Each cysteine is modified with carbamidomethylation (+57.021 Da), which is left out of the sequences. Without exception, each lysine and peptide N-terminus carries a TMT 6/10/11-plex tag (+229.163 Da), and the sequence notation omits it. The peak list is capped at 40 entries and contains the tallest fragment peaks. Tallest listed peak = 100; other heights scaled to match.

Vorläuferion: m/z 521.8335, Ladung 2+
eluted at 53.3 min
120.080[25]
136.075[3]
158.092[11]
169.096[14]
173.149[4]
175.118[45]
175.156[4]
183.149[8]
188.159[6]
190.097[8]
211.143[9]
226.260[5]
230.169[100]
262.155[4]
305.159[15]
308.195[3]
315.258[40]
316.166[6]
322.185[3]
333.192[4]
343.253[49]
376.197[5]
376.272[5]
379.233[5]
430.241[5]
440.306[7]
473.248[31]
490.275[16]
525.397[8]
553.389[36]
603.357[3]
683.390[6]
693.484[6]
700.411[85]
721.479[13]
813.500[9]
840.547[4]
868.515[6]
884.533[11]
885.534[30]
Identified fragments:
y1 +R	175.118
y2 +F	322.185
y4 +PA	490.275
y5 +L	603.357
y6 +P	700.411
b1 +L	343.253
b2 +P	440.306
b3 +L	553.389
b5 +PA	721.479
y1-NH3	158.092
y2-NH3	305.159
y3-NH3	376.197
y4-NH3	473.248
y6-NH3	683.390
a1	315.258
a3	525.397
a5	693.484
PA internal	169.096
PL-CO internal	183.149
PL internal	211.143
PLP internal	308.195
PAF internal	316.166
PLPA internal	379.233
F immonium	120.080
tag ion	230.169
ID: LPLPAFR 99%
Modified residues: only the fixed ones | Elemental formula: C48[13C]4H84N11[15N]O10 | Error: -1.3 ppm | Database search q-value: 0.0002 | Taxon: Homo sapiens | Neutral mass: 1041.652 Da

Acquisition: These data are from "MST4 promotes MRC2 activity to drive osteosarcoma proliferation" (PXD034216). Origin (species): Homo sapiens. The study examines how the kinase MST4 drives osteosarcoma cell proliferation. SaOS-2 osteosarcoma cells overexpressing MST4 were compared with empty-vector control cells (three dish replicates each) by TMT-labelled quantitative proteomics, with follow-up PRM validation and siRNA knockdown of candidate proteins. Conditions of this sample: strain: SaOS-2; material: osteosarcoma cells; tmt mix: MST4 overexpression and empty vector control, three replicates each. enzyme=trypsin. Mass spectrometer: Orbitrap Fusion. Fragmentation method: HCD.